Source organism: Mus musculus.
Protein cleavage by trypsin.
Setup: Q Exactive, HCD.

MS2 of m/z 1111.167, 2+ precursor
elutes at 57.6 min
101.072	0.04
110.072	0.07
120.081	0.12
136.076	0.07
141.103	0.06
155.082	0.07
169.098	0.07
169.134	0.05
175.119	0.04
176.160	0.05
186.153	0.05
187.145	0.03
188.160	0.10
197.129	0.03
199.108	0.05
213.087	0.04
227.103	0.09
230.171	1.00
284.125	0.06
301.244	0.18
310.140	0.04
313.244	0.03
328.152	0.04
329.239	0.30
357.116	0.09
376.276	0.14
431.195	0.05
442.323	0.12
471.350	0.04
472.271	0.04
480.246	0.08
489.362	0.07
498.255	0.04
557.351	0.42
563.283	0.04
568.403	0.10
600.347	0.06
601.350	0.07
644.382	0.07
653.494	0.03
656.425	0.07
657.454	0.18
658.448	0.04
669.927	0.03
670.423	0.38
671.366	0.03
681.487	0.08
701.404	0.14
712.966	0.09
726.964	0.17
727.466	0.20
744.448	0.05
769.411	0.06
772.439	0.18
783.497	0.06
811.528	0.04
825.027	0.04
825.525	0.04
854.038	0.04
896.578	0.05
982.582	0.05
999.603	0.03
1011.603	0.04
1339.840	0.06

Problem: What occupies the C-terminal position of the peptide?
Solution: G, glycine.

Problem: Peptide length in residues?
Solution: It contains 18 residues.

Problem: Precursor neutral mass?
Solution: Neutral mass = 2 × (m/z − 1.00728) = 2220.319 Da.

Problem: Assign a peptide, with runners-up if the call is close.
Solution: {"(tmt)-VLDSGAPIK(tmt)IPVGPETLG": "99%"}

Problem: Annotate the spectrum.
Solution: 230.171 is cleaved tag, 284.125 is internal GPE, 301.244 is a1+, 310.140 is internal PET-H2O, 328.152 is internal PET, 329.239 is b1+, 442.323 is b2+, 480.246 is internal PVGPE, 498.255 is y5-H2O+, 557.351 is b3+, 568.403 is internal PIK(tmt), 644.382 is b4+, 670.423 is b9++, 681.487 is internal PIK(tmt)I, 701.404 is b5+, 726.964 is b10++, 727.466 is b10++ isotope, 744.448 is a6+, 769.411 is y8+, 772.439 is b6+, 825.027 is b12++, 825.525 is b12++ isotope, 982.582 is b8+, 1339.840 is b9+

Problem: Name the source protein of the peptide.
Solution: ATP synthase F(1) complex catalytic subunit beta, mitochondrial (Atp5f1b, P56480), residues 125 to 142.

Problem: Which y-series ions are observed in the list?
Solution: y8.

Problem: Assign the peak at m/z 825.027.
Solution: That peak, m/z 825.027, is b12++: the first 12 residues (VLDSGAPIKIPV), charge 2+.